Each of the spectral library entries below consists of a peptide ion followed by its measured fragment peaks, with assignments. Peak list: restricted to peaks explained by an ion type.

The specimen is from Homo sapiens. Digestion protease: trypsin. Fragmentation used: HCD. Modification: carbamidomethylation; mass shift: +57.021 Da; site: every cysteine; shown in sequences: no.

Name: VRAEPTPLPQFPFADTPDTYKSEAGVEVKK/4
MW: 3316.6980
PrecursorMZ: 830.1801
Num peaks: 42
120.081 20 b2-NH3 2+
129.102 30 y1-H2O
147.113 7 y1
198.124 8 internal PQ-CO
217.134 19 internal FP-CO
226.119 54 internal PQ
245.129 13 internal FP
275.208 13 y2
316.166 8 internal PFA
367.204 6 b7-H2O 2+
373.187 20 internal PQF
374.277 8 y3
376.208 7 b7 2+
431.193 15 internal PFAD
456.258 10 b4
481.277 5 b9 2+
503.320 6 y4
532.242 6 internal PFADT
610.329 8 b11-NH3 2+
618.841 6 b11 2+
636.348 18 b6-H2O
654.358 35 b6
730.448 5 y7
775.909 7 y14 2+
826.429 9 y15 2+
836.499 46 a8
864.495 100 b8
883.945 8 y16 2+
919.462 13 y17 2+
946.524 16 y9
993.003 7 y18 2+
1041.525 33 y19 2+
1061.613 9 a10
1074.624 7 y10
1089.604 21 b10
1115.062 6 y20 2+
1208.679 15 a11
1227.621 6 y22 2+
1236.675 18 b11
1338.734 5 y12
1550.810 19 y14
1651.863 7 y15
P(correct): 0.99

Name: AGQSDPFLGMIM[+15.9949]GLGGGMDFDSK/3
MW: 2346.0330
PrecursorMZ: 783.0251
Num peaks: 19
120.082 8 imm F
129.067 5 b2
129.103 5 y1-H2O
143.119 12 internal LG-CO
171.113 7 internal LG
217.136 4 internal PF-CO
234.146 9 y2
245.130 6 internal PF
302.156 7 internal LGM
349.171 6 y3
459.184 13 b5
496.246 9 y4
816.386 10 b8
856.355 33 y8
873.412 14 b9
913.377 100 y9
1004.451 35 b10
1083.487 47 y11
1117.542 31 b11
P(correct): 0.98

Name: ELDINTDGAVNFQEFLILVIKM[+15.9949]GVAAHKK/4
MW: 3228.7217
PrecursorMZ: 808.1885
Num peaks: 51
101.072 13 imm Q
102.055 7 a1
110.072 20 imm H
120.081 100 imm F
129.066 7 internal GA
129.102 32 y1-H2O
199.180 9 internal LI-CO
201.123 24 internal LD-CO
214.119 13 internal VN
215.139 33 a2
216.098 15 internal NT
225.123 23 b2-H2O
227.175 15 internal LI
228.134 10 internal IN
229.118 8 internal LD
233.164 7 internal FL-CO
234.124 14 internal NF-CO
244.092 11 internal DGA
258.108 11 internal QE
261.159 9 internal FL
262.119 8 internal NF
266.162 12 internal HK
274.103 7 internal TDG
275.207 12 y2
276.135 12 internal FQ
277.117 10 internal EF
340.151 26 b3-H2O
358.162 20 b3
374.244 7 internal FLI
388.148 10 internal NTDG
405.176 15 internal FQE
412.266 12 y3
483.307 7 y4
554.341 10 y5
710.430 13 y7
712.450 7 y13 2+
793.472 12 y8-CH4SO
857.462 11 y8
907.046 11 y16 2+
911.415 8 b9-H2O
912.395 9 b9-NH3
921.568 12 y9-CH4SO
929.433 8 b9
985.566 14 y9
1034.652 17 y10-CH4SO
1098.645 14 y10
1101.638 8 y19 2+
1133.722 11 y11-CH4SO
1197.717 10 y11
1246.805 12 y12-CH4SO
1310.803 13 y12
P(correct): 0.99

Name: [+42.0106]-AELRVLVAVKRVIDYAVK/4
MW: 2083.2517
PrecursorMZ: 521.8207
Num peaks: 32
102.055 38 imm E
114.055 49 b1
129.102 91 y1-H2O
130.086 100 y1-NH3
136.076 37 imm Y
143.118 20 internal VA-CO
147.113 97 y1
171.113 10 internal VA
228.171 8 y2-H2O
235.107 14 internal YA
243.097 11 b2
246.181 34 y2
256.645 10 b4 2+
317.216 12 y3
381.223 9 internal ELR-H2O
399.234 23 internal ELR
480.282 34 y4
484.286 9 a4
512.282 92 b4
546.330 10 y9 2+
583.353 29 a5
611.349 72 b5
614.726 10 y16 3+
631.384 25 y11 2+
657.739 10 y17 3+
680.919 14 y12 2+
696.440 26 a6
724.433 58 b6
795.506 10 a7
802.994 15 b14 2+
823.498 15 b7
945.548 19 y8-H2O
P(correct): 0.99